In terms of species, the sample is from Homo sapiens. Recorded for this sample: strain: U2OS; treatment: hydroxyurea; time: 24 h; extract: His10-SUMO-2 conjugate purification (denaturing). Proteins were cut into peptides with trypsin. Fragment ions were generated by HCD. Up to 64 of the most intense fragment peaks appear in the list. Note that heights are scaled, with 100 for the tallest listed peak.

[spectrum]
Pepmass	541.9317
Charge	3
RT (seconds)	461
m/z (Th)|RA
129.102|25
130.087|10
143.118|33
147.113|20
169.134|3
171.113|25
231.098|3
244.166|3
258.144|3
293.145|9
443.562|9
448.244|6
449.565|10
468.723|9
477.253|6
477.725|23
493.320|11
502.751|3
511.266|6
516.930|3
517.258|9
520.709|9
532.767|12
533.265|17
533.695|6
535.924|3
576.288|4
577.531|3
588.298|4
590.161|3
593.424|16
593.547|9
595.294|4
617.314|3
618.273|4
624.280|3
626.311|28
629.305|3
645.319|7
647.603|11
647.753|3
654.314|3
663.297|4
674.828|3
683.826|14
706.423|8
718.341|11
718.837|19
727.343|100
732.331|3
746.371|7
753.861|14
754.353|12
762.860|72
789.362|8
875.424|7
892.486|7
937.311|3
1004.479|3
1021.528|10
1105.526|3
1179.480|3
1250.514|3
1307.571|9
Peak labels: 147.113 [y1+ +K], 706.423 [y6+], 892.486 [y8+ +AD], 1021.528 [y9+ +E], 511.266 [y9++], 626.311 [y11++ +TE], 683.826 [y12++ +D], 727.343 [y13++ +S], 762.860 [y14++ +A], 171.113 [b2+ +VA], 258.144 [b3+ +S], 129.102 [y1-H2O+], 130.087 [y1-NH3+], 502.751 [y9-NH3++], 617.314 [y11-H2O++], 718.341 [y13-H2O++], 753.861 [y14-H2O++], 754.353 [y14-NH3++], 143.118 [a2+], 535.924 [precursor-H2O+++], 231.098 [int TE]
Candidate: VASDTEEADRTSSKK, almost certain
Monoisotopic mass: 1622.7748 Da; Error: -0.9 ppm; Matched intensity: 58%; Species: Homo sapiens; Precursor neutral mass: 1622.773 Da